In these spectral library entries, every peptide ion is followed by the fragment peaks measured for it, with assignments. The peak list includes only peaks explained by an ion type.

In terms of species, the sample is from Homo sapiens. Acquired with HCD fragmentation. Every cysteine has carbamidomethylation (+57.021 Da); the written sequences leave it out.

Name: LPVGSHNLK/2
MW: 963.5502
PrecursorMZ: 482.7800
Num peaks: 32
110.072 97 immonium H
129.103 293 y1-H2O+
130.087 146 y1-NH3+
147.113 195 y1+
169.134 779 internal-PV-CO
183.149 400 a2+
197.129 239 internal-PV
200.140 38 internal-NL-CO
211.144 289 b2+
228.135 48 internal-NL
252.109 51 internal-HN
254.150 47 internal-PVG
260.197 39 y2+
292.202 23 b3-H2O+
310.213 22 b3+
353.189 43 b7++
357.215 42 y3-NH3+
374.241 118 y3+
396.163 102 internal-GSHN
417.236 44 y8-H2O++
426.241 347 y8++
511.303 72 y4+
580.322 40 y5-H2O+
598.334 76 y5+
637.342 88 y6-H2O+
655.353 999 y6+
677.370 23 a7+
688.346 20 b7-NH3+
705.362 76 b7+
736.415 50 y7-H2O+
754.422 474 y7+
851.475 73 y8+
Est. probability: 90%

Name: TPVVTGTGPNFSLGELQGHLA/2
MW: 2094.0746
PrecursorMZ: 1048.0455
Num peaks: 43
110.071 72 immonium H
167.093 47 internal-GH-CO
169.134 170 internal-PV-CO
171.113 214 a2+
186.087 47 internal-QG
195.087 76 internal-GH
197.128 204 internal-PV
199.108 419 b2+
201.123 43 internal-VT
251.150 60 internal-HL
280.166 173 b3-H2O+
296.197 170 internal-PVV
298.176 999 b3+
308.172 77 internal-GHL
323.146 51 internal-QGH
340.198 188 y3+
369.249 194 a4+
379.233 117 b4-H2O+
397.219 96 y4+
397.243 426 b4+
436.229 55 internal-LQGH
454.265 46 internal-PVVTG
480.281 88 b5-H2O+
498.293 120 b5+
508.253 60 y5-NH3+
525.278 65 y5+
537.303 59 b6-H2O+
555.313 79 b6+
638.358 132 y6+
695.374 43 b8-H2O+
767.407 71 y7+
824.424 238 y8+
937.514 87 y9+
1024.541 129 y10+
1171.604 80 y11+
1382.711 183 y13+
1439.727 213 y14+
1540.777 88 y15+
1579.787 62 y16-H2O+
1580.781 68 y16-NH3+
1597.787 138 y16+
1681.836 66 b17-NH3+
1797.912 66 y18+
Est. probability: 99%